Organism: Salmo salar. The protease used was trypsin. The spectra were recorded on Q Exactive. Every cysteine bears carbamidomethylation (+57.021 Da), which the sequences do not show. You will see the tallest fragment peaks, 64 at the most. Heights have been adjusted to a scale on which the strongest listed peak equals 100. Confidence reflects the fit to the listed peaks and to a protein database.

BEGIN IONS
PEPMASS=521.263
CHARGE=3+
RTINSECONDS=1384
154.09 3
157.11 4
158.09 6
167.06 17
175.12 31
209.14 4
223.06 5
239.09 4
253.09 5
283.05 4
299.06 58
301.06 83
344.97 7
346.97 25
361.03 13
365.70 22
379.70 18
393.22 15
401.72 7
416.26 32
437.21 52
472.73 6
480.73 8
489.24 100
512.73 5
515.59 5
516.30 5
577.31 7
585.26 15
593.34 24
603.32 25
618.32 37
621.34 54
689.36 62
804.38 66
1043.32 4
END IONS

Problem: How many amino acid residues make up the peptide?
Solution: Peptide length = 13 residues.

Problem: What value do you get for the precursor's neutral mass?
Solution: Neutral mass: 1560.767 Da; formula: (m/z − 1.00728) × 3.

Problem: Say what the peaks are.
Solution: y1 +R 175.12 | y3 +QI 416.26 | y5 +SD 618.32 | y6 +A 689.36 | y7 +D 804.38 | b5 621.34 | b6 2+ +H 379.70 | b7 2+ +D 437.21 | b8 2+ +A 472.73 | y1-H2O 157.11 | y1-NH3 158.09 | b5-H2O 603.32 | a5 593.34 | precursor-NH3 3+ 515.59 | int HD 253.09

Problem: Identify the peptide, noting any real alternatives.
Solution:
* RIYTSHDASDQIR (confidence 99%)

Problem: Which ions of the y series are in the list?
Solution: y1, y3, y5, y6 and y7.

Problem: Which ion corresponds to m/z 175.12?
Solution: The ion y1 accounts for m/z 175.12: the last residue (R), charge 1+.

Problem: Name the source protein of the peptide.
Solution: Inter-alpha-trypsin inhibitor heavy chain H2 (LOC106609267, A0A1S3SG78), residues 466 to 478; the same sequence is also encoded elsewhere (other genes: 1).

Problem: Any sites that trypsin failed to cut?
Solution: 1 missed: after R1.